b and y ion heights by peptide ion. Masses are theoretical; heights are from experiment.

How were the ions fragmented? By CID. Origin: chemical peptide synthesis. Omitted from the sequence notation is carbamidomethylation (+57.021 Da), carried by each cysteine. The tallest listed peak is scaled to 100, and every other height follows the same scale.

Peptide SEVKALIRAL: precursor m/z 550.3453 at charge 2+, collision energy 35
217.082 = 20 b(2)
316.150 = 7 b(3)
359.240 = 12 y(3)
392.774 = 29 y(7)++
442.308 = 57 y(8)++
444.245 = 4 b(4)
449.279 = 12 b(8)++
472.324 = 24 y(4)
484.798 = 11 b(9)++
506.829 = 1 y(9)++
515.282 = 12 b(5)
585.408 = 42 y(5)
628.366 = 7 b(6)
656.445 = 100 y(6)
741.451 = 4 b(7)
784.540 = 27 y(7)
883.609 = 6 y(8)

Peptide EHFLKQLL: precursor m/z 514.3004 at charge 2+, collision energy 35
245.186 = 15 y(2)
267.109 = 31 b(2)
328.182 = 3 b(5)++
373.245 = 7 y(3)
381.250 = 1 y(6)++
392.211 = 3 b(6)++
414.177 = 30 b(3)
448.753 = 100 b(7)++
449.779 = 23 y(7)++
501.340 = 40 y(4)
527.261 = 14 b(4)
614.424 = 36 y(5)
655.356 = 6 b(5)
761.492 = 82 y(6)
783.415 = 11 b(6)
896.499 = 9 b(7)

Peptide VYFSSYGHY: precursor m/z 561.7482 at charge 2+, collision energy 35
182.081 = 15 y(1)
263.139 = 34 b(2)
319.140 = 2 y(2)
376.162 = 4 y(3)
410.207 = 9 b(3)
430.682 = 8 y(7)++
471.211 = 21 b(8)++
497.239 = 9 b(4)
512.214 = 7 y(8)++
539.225 = 21 y(4)
584.271 = 2 b(5)
626.257 = 20 y(5)
713.289 = 31 y(6)
747.335 = 2 b(6)
860.357 = 100 y(7)
941.415 = 7 b(8)
1023.421 = 4 y(8)

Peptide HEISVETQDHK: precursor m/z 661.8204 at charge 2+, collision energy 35
267.109 = 52 b(2)
284.172 = 32 y(2)
380.193 = 23 b(3)
399.199 = 6 y(3)
467.225 = 6 b(4)
520.238 = 10 b(9)++
527.257 = 13 y(4)
528.770 = 10 y(9)++
566.293 = 23 b(5)
588.768 = 35 b(10)++
593.291 = 29 y(10)++
628.305 = 26 y(5)
695.336 = 13 b(6)
757.348 = 26 y(6)
796.384 = 3 b(7)
856.416 = 16 y(7)
924.442 = 10 b(8)
943.448 = 71 y(8)
1039.469 = 100 b(9)
1056.532 = 100 y(9)
1185.575 = 26 y(10)

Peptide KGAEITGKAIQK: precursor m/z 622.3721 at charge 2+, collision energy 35
257.161 = 8 b(3)
275.171 = 6 y(2)
322.708 = 4 y(6)++
386.203 = 6 b(4)
388.255 = 4 y(3)
428.748 = 1 b(9)++
429.774 = 2 y(8)++
459.293 = 10 y(4)
485.290 = 5 b(10)++
494.295 = 1 y(9)++
499.287 = 15 b(5)
529.814 = 6 y(10)++
549.319 = 16 b(11)++
558.325 = 100 y(11)++
587.388 = 4 y(5)
600.335 = 14 b(6)
644.409 = 12 y(6)
657.357 = 4 b(7)
745.457 = 27 y(7)
785.452 = 11 b(8)
856.489 = 7 b(9)
858.541 = 14 y(8)
969.573 = 30 b(10)
987.583 = 6 y(9)
1058.620 = 3 y(10)
1097.631 = 12 b(11)
1115.642 = 15 y(11)

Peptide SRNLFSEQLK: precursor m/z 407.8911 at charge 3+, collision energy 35
147.113 = 3 y(1)
236.137 = 3 b(4)++
260.197 = 2 y(2)
302.669 = 21 y(5)++
309.672 = 67 b(5)++
353.188 = 8 b(6)++
358.183 = 10 b(3)
376.203 = 10 y(6)++
388.255 = 5 y(3)
471.267 = 23 b(4)
481.738 = 3 b(8)++
517.298 = 8 y(4)
538.280 = 5 b(9)++
604.330 = 100 y(5)
618.336 = 8 b(5)
751.398 = 7 y(6)

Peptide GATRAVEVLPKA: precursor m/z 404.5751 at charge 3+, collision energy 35
129.066 = 5 b(2)
214.647 = 9 y(4)++
218.150 = 3 y(2)
229.130 = 2 b(5)++
264.181 = 50 y(5)++
278.664 = 22 b(6)++
315.203 = 100 y(3)
328.703 = 11 y(6)++
343.185 = 44 b(7)++
378.237 = 13 y(7)++
386.215 = 19 b(4)
392.719 = 81 b(8)++
413.755 = 2 y(8)++
428.287 = 45 y(4)
449.261 = 49 b(9)++
457.252 = 4 b(5)
491.806 = 7 y(9)++
497.788 = 2 b(10)++
527.355 = 54 y(5)
542.330 = 44 y(10)++
556.320 = 18 b(6)
561.835 = 3 b(11)++
656.398 = 27 y(6)
685.363 = 17 b(7)
784.431 = 12 b(8)

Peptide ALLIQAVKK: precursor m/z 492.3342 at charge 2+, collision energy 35
147.113 = 4 y(1)
185.128 = 22 b(2)
275.208 = 9 y(2)
287.190 = 1 y(5)++
298.213 = 29 b(3)
343.732 = 4 y(6)++
374.276 = 7 y(3)
400.274 = 100 y(7)++
411.297 = 7 b(4)
419.281 = 2 b(8)++
445.313 = 18 y(4)
456.816 = 33 y(8)++
539.355 = 4 b(5)
573.372 = 48 y(5)
610.392 = 13 b(6)
686.456 = 74 y(6)
709.461 = 15 b(7)
799.540 = 64 y(7)
837.556 = 5 b(8)

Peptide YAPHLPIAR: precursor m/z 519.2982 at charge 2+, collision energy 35
235.108 = 8 b(2)
353.722 = 4 y(6)++
359.240 = 2 y(3)
396.724 = 1 b(7)++
402.248 = 100 y(7)++
437.767 = 4 y(8)++
456.293 = 13 y(4)
469.219 = 1 b(4)
569.377 = 9 y(5)
582.303 = 5 b(5)
706.436 = 3 y(6)
803.489 = 7 y(7)

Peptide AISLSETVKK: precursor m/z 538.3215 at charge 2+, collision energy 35
185.128 = 12 b(2)
272.160 = 10 b(3)
275.208 = 4 y(2)
346.203 = 2 y(6)++
374.276 = 2 y(3)
402.745 = 2 y(7)++
446.261 = 100 y(8)++
472.277 = 2 b(5)
475.324 = 8 y(4)
502.803 = 15 y(9)++
601.319 = 1 b(6)
604.366 = 10 y(5)
691.398 = 49 y(6)
801.435 = 2 b(8)
804.483 = 18 y(7)
891.515 = 88 y(8)

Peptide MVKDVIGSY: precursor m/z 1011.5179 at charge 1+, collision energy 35
359.211 = 3 b(3)
439.219 = 3 y(4)
474.238 = 18 b(4)
538.287 = 2 y(5)
573.307 = 47 b(5)
653.314 = 2 y(6)
686.391 = 100 b(6)
743.412 = 34 b(7)
781.409 = 30 y(7)
830.444 = 73 b(8)
880.477 = 3 y(8)

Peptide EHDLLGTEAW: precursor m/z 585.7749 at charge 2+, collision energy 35
205.097 = 50 y(1)
267.109 = 2 b(2)
276.134 = 23 y(2)
304.656 = 1 b(5)++
333.166 = 3 b(6)++
382.136 = 10 b(3)
383.690 = 2 b(7)++
405.177 = 9 y(3)
448.211 = 5 b(8)++
483.730 = 14 b(9)++
495.220 = 12 b(4)
506.225 = 9 y(4)
521.254 = 4 y(9)++
563.246 = 50 y(5)
608.304 = 31 b(5)
665.325 = 6 b(6)
676.330 = 9 y(6)
766.373 = 20 b(7)
895.416 = 30 b(8)
904.441 = 1 y(8)
966.453 = 100 b(9)

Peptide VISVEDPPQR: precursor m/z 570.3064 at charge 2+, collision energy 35
175.119 = 14 y(1)
213.160 = 21 b(2)
300.192 = 10 b(3)
303.178 = 4 y(2)
371.180 = 5 y(6)++
399.260 = 5 b(4)
400.230 = 4 y(3)
420.714 = 2 y(7)++
464.230 = 24 y(8)++
497.283 = 100 y(4)
520.772 = 7 y(9)++
528.303 = 14 b(5)
612.310 = 25 y(5)
643.330 = 43 b(6)
740.383 = 2 b(7)
741.353 = 44 y(6)
837.435 = 2 b(8)
840.421 = 11 y(7)
927.453 = 84 y(8)
965.494 = 21 b(9)